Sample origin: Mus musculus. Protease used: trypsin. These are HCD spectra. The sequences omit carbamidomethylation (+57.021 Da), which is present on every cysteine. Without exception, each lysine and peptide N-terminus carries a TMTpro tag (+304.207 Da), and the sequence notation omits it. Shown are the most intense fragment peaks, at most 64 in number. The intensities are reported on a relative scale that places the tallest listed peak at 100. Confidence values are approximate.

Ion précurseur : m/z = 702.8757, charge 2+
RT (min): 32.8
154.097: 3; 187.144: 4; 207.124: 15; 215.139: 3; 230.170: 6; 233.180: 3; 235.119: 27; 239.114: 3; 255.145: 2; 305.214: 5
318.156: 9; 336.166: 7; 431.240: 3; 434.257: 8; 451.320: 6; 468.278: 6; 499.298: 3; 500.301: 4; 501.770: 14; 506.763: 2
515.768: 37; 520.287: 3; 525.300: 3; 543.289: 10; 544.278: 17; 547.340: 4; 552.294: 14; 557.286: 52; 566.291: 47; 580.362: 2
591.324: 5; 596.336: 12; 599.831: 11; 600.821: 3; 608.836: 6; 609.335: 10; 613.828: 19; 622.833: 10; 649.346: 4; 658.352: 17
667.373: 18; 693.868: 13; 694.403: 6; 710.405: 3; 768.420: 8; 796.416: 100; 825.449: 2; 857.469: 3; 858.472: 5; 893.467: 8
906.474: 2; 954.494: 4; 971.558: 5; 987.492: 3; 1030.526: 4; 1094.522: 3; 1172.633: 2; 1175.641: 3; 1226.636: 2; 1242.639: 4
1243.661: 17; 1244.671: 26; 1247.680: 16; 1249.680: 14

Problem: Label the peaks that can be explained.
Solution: 609.335 -> y6, 468.278 -> b1 +Y, 525.300 -> b2 +G, 596.336 -> b3 +A, 667.373 -> b4 +A, 796.416 -> b5 +E, 893.467 -> b6 +P, 1030.526 -> b7 +H, 515.768 -> b7 2+, 566.291 -> b8 2+ +T, 622.833 -> b9 2+ +I, 658.352 -> b10 2+ +A, 591.324 -> y6-H2O, 506.763 -> b7-H2O 2+, 557.286 -> b8-H2O 2+, 613.828 -> b9-H2O 2+, 649.346 -> b10-H2O 2+, 768.420 -> a5, 693.868 -> precursor-H2O 2+, 187.144 -> internal-TI-CO, 207.124 -> internal-PH-CO, 215.139 -> internal-TI, 235.119 -> internal-PH, 239.114 -> internal-HT, 318.156 -> internal-PHT-H2O, 336.166 -> internal-PHT, 520.287 -> internal-PHTIA, 305.214 -> tag ion

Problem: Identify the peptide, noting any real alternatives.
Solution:
1) YGAAEPHTIAA	confident, 99%

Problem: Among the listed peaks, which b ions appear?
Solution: b1, b2, b3, b4, b5, b6, b7, b8, b9 and b10.

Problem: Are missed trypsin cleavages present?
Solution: No.

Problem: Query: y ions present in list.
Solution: y6.